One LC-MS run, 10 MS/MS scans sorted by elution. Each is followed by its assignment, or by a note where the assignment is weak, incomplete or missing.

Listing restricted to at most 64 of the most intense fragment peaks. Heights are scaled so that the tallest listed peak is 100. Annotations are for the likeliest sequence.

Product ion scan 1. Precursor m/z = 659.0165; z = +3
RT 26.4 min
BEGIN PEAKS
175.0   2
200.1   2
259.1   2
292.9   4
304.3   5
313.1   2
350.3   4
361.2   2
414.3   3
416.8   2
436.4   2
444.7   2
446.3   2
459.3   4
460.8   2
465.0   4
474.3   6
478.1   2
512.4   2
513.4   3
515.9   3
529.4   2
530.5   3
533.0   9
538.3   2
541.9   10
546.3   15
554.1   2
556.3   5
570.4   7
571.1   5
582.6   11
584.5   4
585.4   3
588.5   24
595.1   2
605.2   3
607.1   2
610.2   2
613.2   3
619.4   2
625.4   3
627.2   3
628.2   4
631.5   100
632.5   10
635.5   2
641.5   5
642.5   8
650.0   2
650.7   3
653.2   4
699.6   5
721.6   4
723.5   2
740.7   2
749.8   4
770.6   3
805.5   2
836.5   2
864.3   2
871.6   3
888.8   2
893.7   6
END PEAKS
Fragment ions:
* 513.4 = y4
* 584.5 = y5
* 699.6 = y6
* 770.6 = y7
* 871.6 = y8
* 541.9 = y11 2+
* 628.2 = y13 2+
* 749.8 = y16 2+
* 588.5 = y19 3+
* 650.7 = b7
* 721.6 = b8
* 893.7 = b10
* 533.0 = y11-H2O 2+
* 582.6 = y19-H2O 3+
Best hit: LVHGATAAN[Deamidated]GPGGTADAPLRK
ID confidence: 98%
Mods: deamidation on N9; Molecular formula: C84H139N27O28; Precursor error: -0.3 ppm; Bonds covered: 10 of 20; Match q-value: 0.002; Measured neutral mass: 1974.028 Da

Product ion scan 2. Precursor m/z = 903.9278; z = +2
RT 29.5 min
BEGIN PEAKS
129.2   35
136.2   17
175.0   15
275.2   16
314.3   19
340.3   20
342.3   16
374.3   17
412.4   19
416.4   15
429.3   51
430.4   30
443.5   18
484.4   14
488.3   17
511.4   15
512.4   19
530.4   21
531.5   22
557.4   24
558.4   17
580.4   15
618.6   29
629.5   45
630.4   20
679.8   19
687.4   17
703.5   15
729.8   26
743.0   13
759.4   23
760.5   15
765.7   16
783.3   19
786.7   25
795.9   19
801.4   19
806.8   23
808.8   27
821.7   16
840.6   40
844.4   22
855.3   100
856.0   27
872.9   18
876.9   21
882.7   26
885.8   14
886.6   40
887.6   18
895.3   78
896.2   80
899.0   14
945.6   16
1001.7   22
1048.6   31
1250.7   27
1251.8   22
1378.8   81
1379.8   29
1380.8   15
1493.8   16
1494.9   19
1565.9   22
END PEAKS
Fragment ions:
* 175.0 = y1
* 531.5 = y5
* 618.6 = y6
* 1048.6 = y10
* 1250.7 = y12
* 1378.8 = y14
* 1493.8 = y15
* 783.3 = y16 2+
* 314.3 = b3
* 429.3 = b4
* 557.4 = b6
* 759.4 = b8
* 412.4 = b4-NH3
* 895.3 = p-H2O 2+
* 760.5 = b8 13C
* 1251.8 = y12 13C
* 1379.8 = y14 13C
Best hit: KNAN[Deamidated]GASDSETLSGAVER
ID confidence: 98%
Mods: deamidation on N4; Molecular formula: C71H119N23O32; Precursor error: +1.0 ppm; Bonds covered: 8 of 17; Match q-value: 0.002; Measured neutral mass: 1805.841 Da

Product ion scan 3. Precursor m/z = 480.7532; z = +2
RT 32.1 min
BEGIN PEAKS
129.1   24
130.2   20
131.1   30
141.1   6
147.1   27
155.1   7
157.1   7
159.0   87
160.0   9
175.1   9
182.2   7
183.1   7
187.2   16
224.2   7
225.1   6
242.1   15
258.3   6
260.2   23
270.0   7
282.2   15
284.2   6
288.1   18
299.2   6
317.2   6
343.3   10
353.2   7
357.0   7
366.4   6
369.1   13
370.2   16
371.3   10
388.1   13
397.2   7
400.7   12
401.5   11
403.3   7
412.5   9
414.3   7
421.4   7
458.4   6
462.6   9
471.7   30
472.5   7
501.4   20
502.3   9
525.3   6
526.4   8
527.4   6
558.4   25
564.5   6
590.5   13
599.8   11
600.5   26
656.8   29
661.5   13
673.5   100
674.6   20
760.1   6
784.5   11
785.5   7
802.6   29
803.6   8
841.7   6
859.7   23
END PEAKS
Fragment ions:
* 147.1 = y1
* 388.1 = y3
* 501.4 = y4
* 558.4 = y5
* 673.5 = y6
* 802.6 = y7
* 859.7 = y8
* 159.0 = b2
* 288.1 = b3
* 403.3 = b4
* 129.1 = y1-H2O
* 370.2 = y3-H2O
* 784.5 = y7-H2O
* 141.1 = b2-H2O
* 270.0 = b3-H2O
* 131.1 = a2
* 260.2 = y2 or a3
* 471.7 = p-H2O 2+
* 502.3 = y4 13C
* 674.6 = y6 13C
* 803.6 = y7 13C
Best hit: TGEN[Deamidated]GLQLK
ID confidence: 99%
Mods: deamidation on N4; Molecular formula: C40H69N11O16; Precursor error: -0.5 ppm; Bonds covered: 7 of 8; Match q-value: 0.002; Measured neutral mass: 959.492 Da

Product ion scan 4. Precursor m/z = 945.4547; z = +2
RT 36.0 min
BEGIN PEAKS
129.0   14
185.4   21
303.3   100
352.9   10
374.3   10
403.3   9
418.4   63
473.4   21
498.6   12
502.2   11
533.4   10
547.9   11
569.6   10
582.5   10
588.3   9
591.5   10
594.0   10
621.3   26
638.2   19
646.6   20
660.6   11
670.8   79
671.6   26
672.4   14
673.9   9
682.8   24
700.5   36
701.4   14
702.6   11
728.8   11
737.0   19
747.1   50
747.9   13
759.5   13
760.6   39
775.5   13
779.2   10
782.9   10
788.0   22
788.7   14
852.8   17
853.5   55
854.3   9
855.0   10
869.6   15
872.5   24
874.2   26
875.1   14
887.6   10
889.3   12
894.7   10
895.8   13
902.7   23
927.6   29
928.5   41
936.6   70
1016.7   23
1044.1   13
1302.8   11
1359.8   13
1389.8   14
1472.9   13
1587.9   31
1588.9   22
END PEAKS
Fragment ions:
* 303.3 = y3
* 418.4 = y4
* 660.6 = y6
* 887.6 = y8
* 1016.7 = y9
* 1302.8 = y13
* 1389.8 = y14
* 788.0 = y17 2+
* 853.5 = y18 2+
* 185.4 = b2
* 588.3 = b7
* 759.5 = b10
* 1359.8 = b15
* 1472.9 = b16
* 737.0 = b16 2+
* 1587.9 = b17
* 869.6 = y8-H2O
* 473.4 = a6
* 936.6 = p-H2O 2+
* 1588.9 = b17 13C
Best hit: IAMGGASGGGDEAREIN[Deamidated]GVK
ID confidence: 99%
Mods: deamidation on N17; Molecular formula: C76H128N24O30S; Precursor error: -0.0 ppm; Bonds covered: 11 of 19; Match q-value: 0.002; Measured neutral mass: 1888.895 Da

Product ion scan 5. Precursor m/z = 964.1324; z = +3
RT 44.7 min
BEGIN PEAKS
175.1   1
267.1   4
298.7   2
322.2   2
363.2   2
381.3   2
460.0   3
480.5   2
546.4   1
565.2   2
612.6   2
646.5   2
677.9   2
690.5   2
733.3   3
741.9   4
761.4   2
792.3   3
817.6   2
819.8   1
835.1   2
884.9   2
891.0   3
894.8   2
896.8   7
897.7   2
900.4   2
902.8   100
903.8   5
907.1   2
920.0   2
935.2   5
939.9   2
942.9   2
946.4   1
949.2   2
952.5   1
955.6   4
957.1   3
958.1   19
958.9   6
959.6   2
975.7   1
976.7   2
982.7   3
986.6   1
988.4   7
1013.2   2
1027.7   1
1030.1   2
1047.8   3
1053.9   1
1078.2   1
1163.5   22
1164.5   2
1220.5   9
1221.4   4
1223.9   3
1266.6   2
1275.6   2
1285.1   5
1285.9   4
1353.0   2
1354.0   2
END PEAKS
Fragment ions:
* 460.0 = y8 2+
* 1223.9 = y11
* 957.1 = y17 2+
* 1163.5 = y21 2+
* 1220.5 = y22 2+
* 902.8 = y24 3+
* 322.2 = b3
* 565.2 = b5
Best hit: SPHENPSVETRTESDTFGPIEVPAHR picked at isotope +1
ID confidence: 90%
Mods: none; Molecular formula: C123H189N37O44; Bonds covered: 7 of 25; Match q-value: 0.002; Measured neutral mass: 2889.375 Da (M+1 peak)

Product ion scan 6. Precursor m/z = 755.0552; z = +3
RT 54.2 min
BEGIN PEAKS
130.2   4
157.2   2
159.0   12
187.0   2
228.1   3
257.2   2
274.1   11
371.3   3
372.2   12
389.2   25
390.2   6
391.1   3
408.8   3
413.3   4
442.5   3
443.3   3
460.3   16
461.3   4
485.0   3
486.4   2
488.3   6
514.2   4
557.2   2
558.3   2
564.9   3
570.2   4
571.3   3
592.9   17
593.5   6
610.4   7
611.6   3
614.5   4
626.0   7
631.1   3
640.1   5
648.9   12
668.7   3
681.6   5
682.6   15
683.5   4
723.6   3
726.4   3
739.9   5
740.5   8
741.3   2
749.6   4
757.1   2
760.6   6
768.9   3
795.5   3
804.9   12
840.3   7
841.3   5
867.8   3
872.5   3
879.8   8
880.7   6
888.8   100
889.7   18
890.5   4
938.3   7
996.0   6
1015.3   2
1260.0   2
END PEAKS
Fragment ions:
* 610.4 = y6
* 682.6 = y14 2+
* 739.9 = y15 2+
* 804.9 = y16 2+
* 888.8 = y18 2+
* 592.9 = y18 3+
* 389.2 = b3
* 488.3 = b4
* 157.2 = y1-H2O
* 371.3 = b3-H2O
* 372.2 = b3-NH3
* 460.3 = a4
* 274.1 = b2 or y2
* 879.8 = y18-H2O 2+ or y18-NH3 2+
* 159.0 = immonium W
* 390.2 = b3 13C
* 611.6 = y6 13C
Best hit: WSDVPAEN[Deamidated]GNAQALKAPAPAVR
ID confidence: 80%
Could also be: WSDVPAENGN[Deamidated]AQALKAPAPAVR (10%); WSDVPAENGNAQ[Deamidated]ALKAPAPAVR (5%)
Measured neutral mass: 2262.144 Da

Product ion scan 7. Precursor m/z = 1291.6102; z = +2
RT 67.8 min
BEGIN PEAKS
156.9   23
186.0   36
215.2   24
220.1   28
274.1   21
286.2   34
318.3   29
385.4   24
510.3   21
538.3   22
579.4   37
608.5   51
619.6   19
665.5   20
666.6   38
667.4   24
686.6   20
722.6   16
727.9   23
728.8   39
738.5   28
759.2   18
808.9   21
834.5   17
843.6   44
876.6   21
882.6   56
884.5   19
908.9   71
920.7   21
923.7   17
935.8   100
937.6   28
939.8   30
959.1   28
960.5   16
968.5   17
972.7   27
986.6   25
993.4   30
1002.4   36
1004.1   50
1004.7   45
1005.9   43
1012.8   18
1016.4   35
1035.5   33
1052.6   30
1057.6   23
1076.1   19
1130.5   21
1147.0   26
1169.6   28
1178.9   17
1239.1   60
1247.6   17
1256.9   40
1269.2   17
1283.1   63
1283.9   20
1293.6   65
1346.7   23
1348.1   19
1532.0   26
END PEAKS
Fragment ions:
* 579.4 = y4
* 666.6 = y5
* 935.8 = y17 2+
* 510.3 = b6
* 882.6 = b10
* 1346.7 = b14
* 1532.0 = b16
* 843.6 = b18 2+
* 908.9 = b19 2+
* 1283.1 = p-NH3 2+
Best hit: RAAPGGTTAVSC[Carbamidomethyl]C[Carbamidomethyl]GANPGMVSWFVK picked at isotope +1
ID confidence: 55%
Measured neutral mass: 2581.206 Da (M+1 peak)

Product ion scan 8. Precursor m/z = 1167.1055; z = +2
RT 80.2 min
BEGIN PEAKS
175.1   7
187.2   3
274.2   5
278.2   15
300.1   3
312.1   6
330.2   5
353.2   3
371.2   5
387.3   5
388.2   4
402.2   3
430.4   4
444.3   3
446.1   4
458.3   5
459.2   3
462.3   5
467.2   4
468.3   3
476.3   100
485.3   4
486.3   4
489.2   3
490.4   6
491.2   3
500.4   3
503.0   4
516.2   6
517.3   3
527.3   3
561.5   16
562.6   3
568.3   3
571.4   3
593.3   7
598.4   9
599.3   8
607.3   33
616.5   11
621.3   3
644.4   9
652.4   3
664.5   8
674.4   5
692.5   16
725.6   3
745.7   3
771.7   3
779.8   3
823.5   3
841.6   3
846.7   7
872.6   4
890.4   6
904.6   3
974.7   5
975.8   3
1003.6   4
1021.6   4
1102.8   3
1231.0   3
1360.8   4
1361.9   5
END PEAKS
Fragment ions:
* 175.1 = y1
* 274.2 = y2
* 387.3 = y3
* 516.2 = y4
* 644.4 = y5
* 846.7 = y7
* 974.7 = y9
* 1360.8 = y12
* 823.5 = y15 2+
* 187.2 = b2
* 616.5 = b6
* 607.3 = y11-H2O 2+
* 371.2 = b4-H2O
* 485.3 = b5-H2O
* 598.4 = b6-H2O
* 841.6 = b9-H2O
* 975.8 = y9 13C
Best hit: SVTTNIATAIEEQGATTQEIVR picked at isotope +1
ID confidence: 99%
Mods: none; Molecular formula: C97H166N28O38; Bonds covered: 11 of 21; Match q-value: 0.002; Measured neutral mass: 2332.196 Da (M+1 peak)

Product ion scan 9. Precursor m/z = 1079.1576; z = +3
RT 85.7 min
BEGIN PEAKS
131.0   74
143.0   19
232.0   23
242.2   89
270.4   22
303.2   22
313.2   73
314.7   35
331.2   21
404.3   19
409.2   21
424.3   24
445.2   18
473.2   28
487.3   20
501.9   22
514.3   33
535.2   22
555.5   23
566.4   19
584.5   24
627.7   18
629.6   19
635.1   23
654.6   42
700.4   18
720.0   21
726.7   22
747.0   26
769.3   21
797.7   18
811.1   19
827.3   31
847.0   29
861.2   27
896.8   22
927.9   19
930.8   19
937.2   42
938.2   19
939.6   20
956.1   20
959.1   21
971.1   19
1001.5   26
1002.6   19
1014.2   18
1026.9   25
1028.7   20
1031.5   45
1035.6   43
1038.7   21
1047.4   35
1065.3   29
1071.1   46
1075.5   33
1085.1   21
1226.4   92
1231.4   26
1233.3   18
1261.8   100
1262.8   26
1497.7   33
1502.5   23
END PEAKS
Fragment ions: no assignments
Best hit: no peptide assigned
Measured neutral mass: 3234.451 Da

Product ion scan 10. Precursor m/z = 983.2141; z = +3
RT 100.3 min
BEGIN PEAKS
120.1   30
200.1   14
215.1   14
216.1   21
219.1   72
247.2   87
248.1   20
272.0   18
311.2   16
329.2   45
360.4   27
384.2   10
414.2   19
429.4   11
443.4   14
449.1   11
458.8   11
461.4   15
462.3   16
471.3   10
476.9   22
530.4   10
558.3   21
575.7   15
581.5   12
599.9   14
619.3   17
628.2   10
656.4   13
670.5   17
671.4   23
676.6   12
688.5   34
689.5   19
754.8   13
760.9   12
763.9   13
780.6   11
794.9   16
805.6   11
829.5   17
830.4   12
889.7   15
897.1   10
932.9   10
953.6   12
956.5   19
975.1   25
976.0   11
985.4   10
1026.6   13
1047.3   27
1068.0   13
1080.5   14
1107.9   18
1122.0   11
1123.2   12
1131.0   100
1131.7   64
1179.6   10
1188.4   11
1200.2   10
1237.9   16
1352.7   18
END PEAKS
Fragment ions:
* 476.9 = y10 2+
* 1179.6 = y12
* 676.6 = y14 2+
* 1131.0 = y23 2+
* 247.2 = b2
* 461.4 = b4
* 688.5 = b6
* 443.4 = b4-H2O
* 558.3 = b5-NH3
* 670.5 = b6-H2O
* 671.4 = b6-NH3
* 219.1 = a2
* 360.4 = y4 or b3
* 689.5 = b6 13C
Best hit: FVITNIPAALVQTVEN[Deamidated]GQVVTLHAAGVGK
ID confidence: 65%
Could also be: FVITNIPAALVQTVENGQ[Deamidated]VVTLHAAGVGK (5%)
Measured neutral mass: 2946.620 Da

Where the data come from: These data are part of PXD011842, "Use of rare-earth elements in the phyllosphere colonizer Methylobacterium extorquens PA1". The sample is from Methylorubrum extorquens PA1. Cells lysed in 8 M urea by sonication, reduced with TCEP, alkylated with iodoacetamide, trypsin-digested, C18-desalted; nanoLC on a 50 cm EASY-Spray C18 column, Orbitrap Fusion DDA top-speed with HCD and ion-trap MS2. The sample: strain: PA1; material: bacterial cells. The protease here was trypsin. The spectra come from Orbitrap Fusion, and fragmentation was by HCD. Expect fragment mass errors of up to 0.5 m/z.